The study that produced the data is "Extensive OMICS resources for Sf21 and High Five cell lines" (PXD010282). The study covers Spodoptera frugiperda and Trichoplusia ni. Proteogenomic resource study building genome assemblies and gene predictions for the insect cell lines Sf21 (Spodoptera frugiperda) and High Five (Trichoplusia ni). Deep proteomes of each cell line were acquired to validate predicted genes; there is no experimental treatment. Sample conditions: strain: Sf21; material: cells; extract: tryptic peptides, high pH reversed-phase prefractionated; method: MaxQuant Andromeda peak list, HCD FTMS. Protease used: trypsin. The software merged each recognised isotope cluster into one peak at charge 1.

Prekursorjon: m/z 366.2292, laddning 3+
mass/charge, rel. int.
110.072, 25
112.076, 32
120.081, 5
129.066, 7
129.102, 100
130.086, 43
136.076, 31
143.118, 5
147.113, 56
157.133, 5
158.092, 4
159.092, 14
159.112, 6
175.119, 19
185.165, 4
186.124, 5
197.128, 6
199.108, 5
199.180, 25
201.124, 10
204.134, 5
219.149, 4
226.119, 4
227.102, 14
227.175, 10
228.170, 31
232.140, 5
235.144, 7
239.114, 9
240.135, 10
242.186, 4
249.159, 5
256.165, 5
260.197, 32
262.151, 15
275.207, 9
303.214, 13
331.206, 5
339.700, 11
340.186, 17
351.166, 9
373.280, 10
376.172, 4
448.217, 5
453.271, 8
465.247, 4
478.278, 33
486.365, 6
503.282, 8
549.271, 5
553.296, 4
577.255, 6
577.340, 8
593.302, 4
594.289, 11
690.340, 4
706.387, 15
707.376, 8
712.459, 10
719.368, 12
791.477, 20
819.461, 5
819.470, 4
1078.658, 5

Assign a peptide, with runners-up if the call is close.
{"QQKPELIIK": "99%"}

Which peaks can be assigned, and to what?
mz,ion
129.102,y1-H2O
130.086,y1-NH3
147.113,y1
239.114,b2-H2O
242.186,y2-H2O
260.197,y2
340.186,int. PEL
373.280,y3
453.271,int. PELI
465.247,b4-NH3
486.365,y4
593.302,b5-H2O
594.289,b5-NH3
706.387,b6-H2O
707.376,b6-NH3
712.459,y6
819.470,b7-H2O

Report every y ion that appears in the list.
y1, y2, y3, y4 and y6.